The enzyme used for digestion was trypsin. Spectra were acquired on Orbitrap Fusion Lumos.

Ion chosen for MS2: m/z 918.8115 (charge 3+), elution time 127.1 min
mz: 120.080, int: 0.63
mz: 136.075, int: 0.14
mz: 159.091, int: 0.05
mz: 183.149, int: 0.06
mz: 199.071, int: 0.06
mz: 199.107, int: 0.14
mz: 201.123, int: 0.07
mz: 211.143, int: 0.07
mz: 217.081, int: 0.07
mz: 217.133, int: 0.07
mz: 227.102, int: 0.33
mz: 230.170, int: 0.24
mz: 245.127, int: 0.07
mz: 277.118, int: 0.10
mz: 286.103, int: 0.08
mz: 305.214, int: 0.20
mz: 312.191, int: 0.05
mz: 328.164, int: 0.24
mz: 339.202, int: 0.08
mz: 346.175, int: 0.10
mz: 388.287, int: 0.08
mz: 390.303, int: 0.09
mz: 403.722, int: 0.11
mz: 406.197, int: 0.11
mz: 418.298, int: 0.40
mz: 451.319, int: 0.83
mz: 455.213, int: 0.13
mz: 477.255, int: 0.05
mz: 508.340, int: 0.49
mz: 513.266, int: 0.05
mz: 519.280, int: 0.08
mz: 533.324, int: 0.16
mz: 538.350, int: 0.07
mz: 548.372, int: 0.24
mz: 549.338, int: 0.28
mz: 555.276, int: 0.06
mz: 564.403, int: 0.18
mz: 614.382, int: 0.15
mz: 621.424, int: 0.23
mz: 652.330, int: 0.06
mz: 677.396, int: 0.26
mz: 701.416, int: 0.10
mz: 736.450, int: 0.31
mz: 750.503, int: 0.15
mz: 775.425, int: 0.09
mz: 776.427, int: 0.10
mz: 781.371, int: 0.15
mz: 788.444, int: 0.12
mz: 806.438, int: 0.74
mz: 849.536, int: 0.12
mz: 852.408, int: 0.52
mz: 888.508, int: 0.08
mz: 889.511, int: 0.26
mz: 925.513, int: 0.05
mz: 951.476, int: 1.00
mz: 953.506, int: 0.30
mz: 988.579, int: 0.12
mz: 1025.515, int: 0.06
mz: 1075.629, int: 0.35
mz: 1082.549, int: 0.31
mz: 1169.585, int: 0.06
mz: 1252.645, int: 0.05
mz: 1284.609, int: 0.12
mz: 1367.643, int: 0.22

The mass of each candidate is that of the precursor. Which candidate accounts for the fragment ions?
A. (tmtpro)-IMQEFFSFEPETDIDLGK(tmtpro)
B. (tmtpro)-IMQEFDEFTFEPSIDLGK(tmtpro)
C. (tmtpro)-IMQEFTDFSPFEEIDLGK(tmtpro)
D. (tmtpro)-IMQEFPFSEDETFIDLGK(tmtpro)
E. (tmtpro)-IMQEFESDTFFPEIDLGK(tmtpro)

E

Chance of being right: 99%
What each peak is:
- 451.319: y1
- 806.438: b4
- 120.080: Imm-F
- 508.340: y2
- 418.298: b1
- 1075.629: y7
- 227.102: internal PE
- 1082.549: b6
- 736.450: y4
- 953.506: b5
- 549.338: b2
- 677.396: b3
- 621.424: y3
- 1367.643: b9-H2O
- 305.214: cleaved tag
- 199.107: internal PE-CO
- 455.213: internal PEID
- 849.536: y5
- 1284.609: b8
- 277.118: internal EF
- 390.303: a1
- 217.133: internal FP-CO
- 245.127: internal FP
- 217.081: internal ES
- 199.071: internal ES-H2O
- 1169.585: b7
- 925.513: a5